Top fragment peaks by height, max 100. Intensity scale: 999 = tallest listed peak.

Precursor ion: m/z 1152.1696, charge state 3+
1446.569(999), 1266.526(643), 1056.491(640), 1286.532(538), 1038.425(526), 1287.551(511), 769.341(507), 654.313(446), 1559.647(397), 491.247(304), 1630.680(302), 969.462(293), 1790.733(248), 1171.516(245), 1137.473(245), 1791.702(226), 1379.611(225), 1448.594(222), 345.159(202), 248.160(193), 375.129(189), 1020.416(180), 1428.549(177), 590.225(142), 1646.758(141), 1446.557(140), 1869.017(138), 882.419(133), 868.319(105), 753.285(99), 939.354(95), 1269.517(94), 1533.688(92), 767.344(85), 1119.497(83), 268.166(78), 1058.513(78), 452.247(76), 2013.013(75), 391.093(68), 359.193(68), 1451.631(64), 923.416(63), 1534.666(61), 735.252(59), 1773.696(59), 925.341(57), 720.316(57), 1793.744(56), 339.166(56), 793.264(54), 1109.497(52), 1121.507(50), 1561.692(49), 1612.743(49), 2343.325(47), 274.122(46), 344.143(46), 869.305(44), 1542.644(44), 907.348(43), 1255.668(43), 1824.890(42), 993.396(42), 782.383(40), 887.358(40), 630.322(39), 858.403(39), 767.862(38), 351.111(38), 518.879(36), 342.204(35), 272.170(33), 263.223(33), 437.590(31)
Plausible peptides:
- VDC[Carbamidomethyl]SQYDGLVELATIC[Carbamidomethyl]ALC[Carbamidomethyl]N[Deamidated]DSSLDYNETK - secure, 99%
PTMs: carbamidomethylation on C3, carbamidomethylation on C16, carbamidomethylation on C19 and deamidation on N20 | Precursor error: -0.8 ppm | Explained intensity: 75% | Bonds covered: 22 of 29 | Source protein: Calcium-transporting ATPase (atp2a1l, A0A2R8RK22) | Position in protein: 402-431 | Residues whose order the peaks leave open: V1-C3, S4-Q5, A13-I15, N27-E28, T29-K30
Fragment matches: 248.160 [y2], 491.247 [y4], 654.313 [y5], 769.341 [y6], 882.419 [y7], 969.462 [y8], 1056.491 [y9], 1171.516 [y10], 1286.532 [y11], 1446.569 [y12], 1559.647 [y13], 1630.680 [y14], 1790.733 [y15], 375.129 [b3], 590.225 [b5], 753.285 [b6], 868.319 [b7], 925.341 [b8], 1038.425 [b9], 1137.473 [b10], 1266.526 [b11], 1379.611 [b12], 359.193 [y3-H2O], 1269.517 [y11-NH3], 1428.549 [y12-H2O], 1542.644 [y13-NH3], 1773.696 [y15-NH3], 887.358 [y15-NH3^2], 1020.416 [b9-H2O], 1119.497 [b10-H2O], 1533.688 [b14-H2O], 1534.666 [b14-NH3], 1646.758 [b15-H2O], 1109.497 [a10], 274.122 [int. IC[Carbamidomethyl]], 342.204 [int. LVE], 345.159 [int. IC[Carbamidomethyl]A], 391.093 [int. C[Carbamidomethyl]N[Deamidated]D]

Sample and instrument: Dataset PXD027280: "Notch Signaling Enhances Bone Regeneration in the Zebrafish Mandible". Taxon: Danio rerio. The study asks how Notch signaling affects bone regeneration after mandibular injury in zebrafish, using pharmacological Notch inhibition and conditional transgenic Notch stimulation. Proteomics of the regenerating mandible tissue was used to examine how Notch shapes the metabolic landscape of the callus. Conditions of this sample: material: regenerating mandible tissue. Digested with trypsin. Run on Q Exactive HF. Fragment m/z values are singly charged equivalents where a charge could be assigned, and as recorded otherwise.